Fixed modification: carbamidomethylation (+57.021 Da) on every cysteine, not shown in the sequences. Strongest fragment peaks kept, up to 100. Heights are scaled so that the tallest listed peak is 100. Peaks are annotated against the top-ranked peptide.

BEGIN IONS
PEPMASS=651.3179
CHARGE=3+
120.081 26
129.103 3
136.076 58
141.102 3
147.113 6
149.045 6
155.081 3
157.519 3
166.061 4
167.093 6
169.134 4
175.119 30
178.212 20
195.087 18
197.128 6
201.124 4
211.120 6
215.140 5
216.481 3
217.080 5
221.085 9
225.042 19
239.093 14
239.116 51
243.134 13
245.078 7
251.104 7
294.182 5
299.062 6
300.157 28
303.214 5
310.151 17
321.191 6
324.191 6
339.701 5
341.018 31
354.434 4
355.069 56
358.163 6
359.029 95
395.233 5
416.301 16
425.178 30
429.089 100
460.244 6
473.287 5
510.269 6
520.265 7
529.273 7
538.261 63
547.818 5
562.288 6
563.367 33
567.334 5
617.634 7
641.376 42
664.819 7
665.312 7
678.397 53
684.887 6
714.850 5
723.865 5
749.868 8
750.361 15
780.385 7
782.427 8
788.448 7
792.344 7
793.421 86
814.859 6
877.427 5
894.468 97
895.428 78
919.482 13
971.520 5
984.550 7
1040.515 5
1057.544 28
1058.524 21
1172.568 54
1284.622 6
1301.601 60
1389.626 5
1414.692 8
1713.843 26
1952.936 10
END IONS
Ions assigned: 175.119 = y1 | 303.214 = y2 | 416.301 = y3 | 563.367 = y4 | 678.397 = y5 | 339.701 = y5^2 | 793.421 = y6 | 894.468 = y7 | 1057.544 = y8 | 529.273 = y8^2 | 1172.568 = y9 | 1301.601 = y10 | 1414.692 = y11 | 1713.843 = y14 | 617.634 = y15^3 | 239.116 = b2 | 310.151 = b3 | 425.178 = b4 | 538.261 = b5 | 780.385 = b7 | 895.428 = b8 | 877.427 = y7-NH3 | 1040.515 = y8-NH3 | 520.265 = y8-H2O^2 | 211.120 = a2 | 510.269 = a5 | 215.140 = IE-CO internal | 217.080 = TD internal | 243.134 = IE internal | 245.078 = ED internal | 300.157 = ADI internal | 358.163 = IED internal | 120.081 = imm(F) | 136.076 = imm(Y)
Best candidate: THADIIEDYTDDFIKR
ID confidence: 0.99
Mass error: -0.2 ppm
Intensity explained: 58%
Backbone bonds with an ion: 15 of 15
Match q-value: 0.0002

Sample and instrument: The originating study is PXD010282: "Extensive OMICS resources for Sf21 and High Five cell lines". The study covers Spodoptera frugiperda and Trichoplusia ni. The sample: strain: High Five; material: cells; extract: tryptic peptides, high pH reversed-phase prefractionated; method: MaxQuant Andromeda peak list, HCD FTMS. Peptides were produced with trypsin as the protease. Multiply charged fragments may be listed at their singly charged m/z, since the data were charge-deconvoluted.